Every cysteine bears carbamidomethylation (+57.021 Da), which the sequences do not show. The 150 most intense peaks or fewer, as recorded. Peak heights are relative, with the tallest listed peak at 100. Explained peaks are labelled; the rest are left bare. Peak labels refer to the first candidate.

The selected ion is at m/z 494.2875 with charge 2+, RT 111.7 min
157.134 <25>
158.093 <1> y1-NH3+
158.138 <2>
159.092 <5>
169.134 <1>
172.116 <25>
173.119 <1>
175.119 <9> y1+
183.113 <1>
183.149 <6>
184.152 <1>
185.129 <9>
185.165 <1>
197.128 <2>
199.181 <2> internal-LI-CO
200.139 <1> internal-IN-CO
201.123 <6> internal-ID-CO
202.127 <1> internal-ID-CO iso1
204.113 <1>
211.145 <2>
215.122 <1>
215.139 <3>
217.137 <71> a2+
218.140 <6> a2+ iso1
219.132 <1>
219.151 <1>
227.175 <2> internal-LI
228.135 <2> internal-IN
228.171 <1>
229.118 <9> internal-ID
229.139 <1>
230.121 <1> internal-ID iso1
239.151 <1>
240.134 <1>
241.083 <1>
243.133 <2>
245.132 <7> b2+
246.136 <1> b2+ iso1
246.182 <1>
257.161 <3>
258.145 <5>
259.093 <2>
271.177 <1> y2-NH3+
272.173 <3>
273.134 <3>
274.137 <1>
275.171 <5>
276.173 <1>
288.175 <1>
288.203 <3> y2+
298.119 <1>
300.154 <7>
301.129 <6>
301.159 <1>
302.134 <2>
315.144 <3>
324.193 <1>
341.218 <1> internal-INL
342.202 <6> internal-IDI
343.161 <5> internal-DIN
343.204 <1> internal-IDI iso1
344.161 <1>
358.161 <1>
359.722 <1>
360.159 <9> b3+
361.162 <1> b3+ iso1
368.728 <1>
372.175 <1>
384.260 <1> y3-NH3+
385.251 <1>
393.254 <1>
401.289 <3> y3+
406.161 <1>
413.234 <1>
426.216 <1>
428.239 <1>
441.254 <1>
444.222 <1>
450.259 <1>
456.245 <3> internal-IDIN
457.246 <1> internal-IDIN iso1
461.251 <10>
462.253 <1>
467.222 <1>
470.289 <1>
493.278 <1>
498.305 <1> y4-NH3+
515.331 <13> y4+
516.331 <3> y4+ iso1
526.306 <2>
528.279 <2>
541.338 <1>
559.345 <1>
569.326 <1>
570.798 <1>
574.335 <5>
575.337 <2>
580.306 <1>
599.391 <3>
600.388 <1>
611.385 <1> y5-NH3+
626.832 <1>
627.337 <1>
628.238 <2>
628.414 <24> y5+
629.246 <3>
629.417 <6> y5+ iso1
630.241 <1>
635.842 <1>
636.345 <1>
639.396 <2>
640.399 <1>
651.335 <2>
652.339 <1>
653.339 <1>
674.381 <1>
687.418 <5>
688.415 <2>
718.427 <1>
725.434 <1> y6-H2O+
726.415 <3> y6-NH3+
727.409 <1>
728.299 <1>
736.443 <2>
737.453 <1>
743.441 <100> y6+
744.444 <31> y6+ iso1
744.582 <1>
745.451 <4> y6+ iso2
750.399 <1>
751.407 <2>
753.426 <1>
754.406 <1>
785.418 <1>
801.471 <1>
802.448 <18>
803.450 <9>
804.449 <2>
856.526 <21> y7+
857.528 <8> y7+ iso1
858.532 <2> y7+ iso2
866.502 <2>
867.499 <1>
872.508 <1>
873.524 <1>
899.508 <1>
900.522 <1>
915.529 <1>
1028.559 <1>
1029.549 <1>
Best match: MIDINLIR
Estimated probability: 99%
Mods: none
Precursor mass error: +2.2 ppm
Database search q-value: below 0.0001
Protein's organism: Aquifex aeolicus
Likely interfering peptide: ALDLLWQK (2+, m/z 493.79): b2+ 185.129, y2+ 275.171, b3+ 300.154, y3+ 461.251, y4+ 574.335, y5+ 687.418, y6+ 802.448, y7+ 915.529

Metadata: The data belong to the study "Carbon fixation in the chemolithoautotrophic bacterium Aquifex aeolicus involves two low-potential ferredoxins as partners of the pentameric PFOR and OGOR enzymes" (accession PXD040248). The biological source of the sample is Aquifex aeolicus. Peptides were generated by digestion with trypsin. Fragmentation: HCD; instrument: Q Exactive.